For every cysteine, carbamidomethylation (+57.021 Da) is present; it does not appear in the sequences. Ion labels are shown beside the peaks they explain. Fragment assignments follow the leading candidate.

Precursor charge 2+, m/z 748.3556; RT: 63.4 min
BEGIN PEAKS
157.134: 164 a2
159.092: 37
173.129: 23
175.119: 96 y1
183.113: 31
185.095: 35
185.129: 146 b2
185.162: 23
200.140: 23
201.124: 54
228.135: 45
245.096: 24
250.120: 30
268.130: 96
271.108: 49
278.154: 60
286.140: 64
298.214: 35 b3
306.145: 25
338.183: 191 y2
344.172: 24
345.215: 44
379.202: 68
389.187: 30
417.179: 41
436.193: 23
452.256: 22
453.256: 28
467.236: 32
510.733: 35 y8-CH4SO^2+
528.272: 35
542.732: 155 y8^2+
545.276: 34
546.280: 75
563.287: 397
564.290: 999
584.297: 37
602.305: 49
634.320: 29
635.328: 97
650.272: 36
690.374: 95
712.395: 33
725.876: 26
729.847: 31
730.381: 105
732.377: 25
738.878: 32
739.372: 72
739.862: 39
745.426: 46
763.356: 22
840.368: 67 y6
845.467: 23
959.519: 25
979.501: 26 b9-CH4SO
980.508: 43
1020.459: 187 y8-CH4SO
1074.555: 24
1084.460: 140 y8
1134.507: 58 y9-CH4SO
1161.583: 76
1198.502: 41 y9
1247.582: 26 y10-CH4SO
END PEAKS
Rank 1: AILNPM(+15.99)CQVDYR - 0.99
Formula: C63H102N18O20S2; Calculated monoisotopic mass: 1494.6959 Da

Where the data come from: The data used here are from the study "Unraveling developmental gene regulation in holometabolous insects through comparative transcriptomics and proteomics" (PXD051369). The sample comes from Bombyx mori. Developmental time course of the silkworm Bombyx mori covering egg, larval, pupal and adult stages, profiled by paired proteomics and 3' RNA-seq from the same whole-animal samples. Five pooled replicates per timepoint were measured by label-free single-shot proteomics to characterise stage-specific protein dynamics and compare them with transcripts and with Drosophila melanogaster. Experimental condition: material: whole animal; time: pupa, day 3 post-pupation; stage: pupa. Proteolytic enzyme: trypsin. Peptides were fragmented with HCD and the spectra were recorded on Orbitrap Exploris 480.